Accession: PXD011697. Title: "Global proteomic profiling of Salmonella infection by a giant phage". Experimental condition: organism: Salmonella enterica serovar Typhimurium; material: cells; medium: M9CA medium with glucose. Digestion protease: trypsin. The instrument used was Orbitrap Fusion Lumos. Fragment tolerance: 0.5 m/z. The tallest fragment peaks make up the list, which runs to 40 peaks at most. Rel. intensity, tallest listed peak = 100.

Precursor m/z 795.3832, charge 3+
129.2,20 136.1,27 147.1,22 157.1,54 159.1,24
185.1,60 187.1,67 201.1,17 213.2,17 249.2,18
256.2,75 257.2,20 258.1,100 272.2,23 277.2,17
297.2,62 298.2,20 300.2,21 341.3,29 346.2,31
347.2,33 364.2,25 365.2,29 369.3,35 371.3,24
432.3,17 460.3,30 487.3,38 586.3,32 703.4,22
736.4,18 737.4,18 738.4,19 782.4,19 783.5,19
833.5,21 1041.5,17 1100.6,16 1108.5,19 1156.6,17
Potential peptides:
1) DAAIEPAQIGYVN(deam)AHGTSTPAGDK [85%]
PTMs: deamidation on N13; Error: -0.6 ppm; Cleavages seen: 9 of 23; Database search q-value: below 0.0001; Observed mass: 2383.128 Da
Peak identities:
129.2,20 [y1-H2O] 136.1,27 [immonium Y] 147.1,22 [y1] 157.1,54 [?] 159.1,24 [a2]
185.1,60 [?] 187.1,67 [b2] 201.1,17 [?] 213.2,17 [?] 249.2,18 [?]
256.2,75 [?] 257.2,20 [?] 258.1,100 [b3] 272.2,23 [?] 277.2,17 [?]
297.2,62 [?] 298.2,20 [?] 300.2,21 [?] 341.3,29 [?] 346.2,31 [?]
347.2,33 [?] 364.2,25 [?] 365.2,29 [?] 369.3,35 [?] 371.3,24 [b4]
432.3,17 [?] 460.3,30 [?] 487.3,38 [y5] 586.3,32 [?] 703.4,22 [?]
736.4,18 [?] 737.4,18 [?] 738.4,19 [y15²⁺] 782.4,19 [?] 783.5,19 [?]
833.5,21 [y9] 1041.5,17 [y11] 1100.6,16 [?] 1108.5,19 [?] 1156.6,17 [y12]